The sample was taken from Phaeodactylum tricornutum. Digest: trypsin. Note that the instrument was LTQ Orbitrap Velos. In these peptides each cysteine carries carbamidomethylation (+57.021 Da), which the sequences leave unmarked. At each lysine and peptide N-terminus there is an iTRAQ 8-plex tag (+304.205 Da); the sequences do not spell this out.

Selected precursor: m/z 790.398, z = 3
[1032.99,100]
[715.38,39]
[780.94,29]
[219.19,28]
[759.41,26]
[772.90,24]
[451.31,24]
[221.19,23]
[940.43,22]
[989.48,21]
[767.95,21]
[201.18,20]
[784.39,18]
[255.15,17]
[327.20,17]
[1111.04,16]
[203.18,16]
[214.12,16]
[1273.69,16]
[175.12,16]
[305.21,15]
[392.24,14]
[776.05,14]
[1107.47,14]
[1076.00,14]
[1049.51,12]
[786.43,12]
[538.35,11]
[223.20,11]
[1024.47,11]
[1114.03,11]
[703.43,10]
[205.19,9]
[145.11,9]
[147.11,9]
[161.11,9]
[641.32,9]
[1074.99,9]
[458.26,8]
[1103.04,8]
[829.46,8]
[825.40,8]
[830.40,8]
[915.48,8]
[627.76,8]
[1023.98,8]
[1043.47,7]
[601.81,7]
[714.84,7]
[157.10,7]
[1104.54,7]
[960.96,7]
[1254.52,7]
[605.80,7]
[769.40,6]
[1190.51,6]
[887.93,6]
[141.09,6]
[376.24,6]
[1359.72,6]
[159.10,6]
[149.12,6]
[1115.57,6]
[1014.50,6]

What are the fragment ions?
y1 +R 175.12
y7 759.41
y8++ +R 458.26
y11++ +GTE 601.81
y13++ +LN 715.38
y14++ +N(+0.98) 772.90
y15++ +D 830.40
y17++ +FN 960.96
y18++ +G 989.48
b1 +S 392.24
b5 825.40
b6 +N(+0.98) 940.43
b17++ 1049.51
y2-NH3 255.15
precursor-H2O+++ 784.39

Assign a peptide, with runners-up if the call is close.
SGFNDN(+0.98)LNGTERPATFAPR, probability 0.98

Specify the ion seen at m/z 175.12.
m/z 175.12 is labelled y1, which refers to the last residue (R), charge 1+.

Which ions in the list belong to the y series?
y1, y7, y8, y11, y13, y14, y15, y17 and y18.

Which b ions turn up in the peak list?
b1, b5, b6 and b17.

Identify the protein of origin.
Uncharacterized protein (PTTT1_LOCUS52371, A0A8J9X8J5), residues 69 to 87.